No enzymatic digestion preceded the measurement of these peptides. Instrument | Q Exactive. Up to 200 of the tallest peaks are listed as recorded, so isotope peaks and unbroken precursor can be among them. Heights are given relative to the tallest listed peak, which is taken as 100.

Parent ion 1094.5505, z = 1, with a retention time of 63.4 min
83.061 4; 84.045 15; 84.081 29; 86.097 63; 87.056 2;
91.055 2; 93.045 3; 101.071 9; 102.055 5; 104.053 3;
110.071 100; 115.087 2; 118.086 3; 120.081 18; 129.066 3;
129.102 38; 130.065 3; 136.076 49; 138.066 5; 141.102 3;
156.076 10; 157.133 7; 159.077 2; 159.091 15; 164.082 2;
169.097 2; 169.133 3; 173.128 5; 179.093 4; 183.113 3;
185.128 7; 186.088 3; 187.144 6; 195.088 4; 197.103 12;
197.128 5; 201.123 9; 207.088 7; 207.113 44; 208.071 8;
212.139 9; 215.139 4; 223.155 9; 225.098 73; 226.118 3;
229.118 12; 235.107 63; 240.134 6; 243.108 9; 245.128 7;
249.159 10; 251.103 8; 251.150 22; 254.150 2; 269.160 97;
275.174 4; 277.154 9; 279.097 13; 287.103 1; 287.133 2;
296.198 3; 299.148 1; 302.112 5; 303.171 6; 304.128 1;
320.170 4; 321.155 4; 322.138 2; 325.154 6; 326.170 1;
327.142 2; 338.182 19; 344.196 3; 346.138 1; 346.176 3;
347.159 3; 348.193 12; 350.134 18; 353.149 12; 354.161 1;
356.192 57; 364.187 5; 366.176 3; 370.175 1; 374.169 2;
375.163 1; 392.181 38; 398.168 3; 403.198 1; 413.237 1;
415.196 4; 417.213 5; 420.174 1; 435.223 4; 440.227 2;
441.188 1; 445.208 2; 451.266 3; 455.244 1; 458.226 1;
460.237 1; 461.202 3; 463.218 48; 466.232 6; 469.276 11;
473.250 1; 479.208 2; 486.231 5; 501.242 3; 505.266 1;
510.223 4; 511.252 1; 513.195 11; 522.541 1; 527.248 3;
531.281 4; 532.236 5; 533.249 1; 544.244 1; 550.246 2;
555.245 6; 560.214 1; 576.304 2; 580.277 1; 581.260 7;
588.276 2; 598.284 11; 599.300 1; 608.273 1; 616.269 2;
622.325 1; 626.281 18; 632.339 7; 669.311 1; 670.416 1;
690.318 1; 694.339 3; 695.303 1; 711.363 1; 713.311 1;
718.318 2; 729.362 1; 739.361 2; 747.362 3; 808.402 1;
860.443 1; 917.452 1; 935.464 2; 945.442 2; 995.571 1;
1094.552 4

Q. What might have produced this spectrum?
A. {"AYIDYLSHL": "confident"}

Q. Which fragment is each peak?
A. Imm-H at 110.071 | y2 at 269.160 | internal-SH at 225.098 | b2 at 235.107 | Imm-L/I at 86.097 | y3 at 356.192 | Imm-Y at 136.076 | b4 at 463.218 | a2 at 207.113 | internal-YID at 392.181 | y2-18 at 251.150 | y3-18 at 338.182 | b5 at 626.281 | internal-DY at 279.097 | b3 at 348.193 | internal-ID at 229.118 | internal-SH-28 at 197.103 | y4 at 469.276 | a5 at 598.284 | internal-YI-28 at 249.159 | internal-LS at 201.123 | internal-YI at 277.154 | internal-DY-28 at 251.103 | internal-SH-18 at 207.088 | y5 at 632.339 | internal-YIDY at 555.245 | internal-YLS at 364.187 | internal-LS-28 at 173.128 | a4 at 435.223 | parent at 1094.552 | y6 at 747.362 | y4-18 at 451.266 | internal-YLS-18 at 346.176 | internal-LS-18 at 183.113 | internal-YLSH at 501.242 | b8-18 at 945.442 | b6 at 739.361 | b4-18 at 445.208 | y7 at 860.443 | b5-18 at 608.273 | y6-18 at 729.362 | internal-IDYL at 505.266

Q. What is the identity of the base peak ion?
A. m/z 110.071: Imm-H, the immonium ion of histidine.

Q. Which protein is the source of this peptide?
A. Cleavage stimulation factor subunit 3 (CSTF3, Q12996), residues 449 to 457.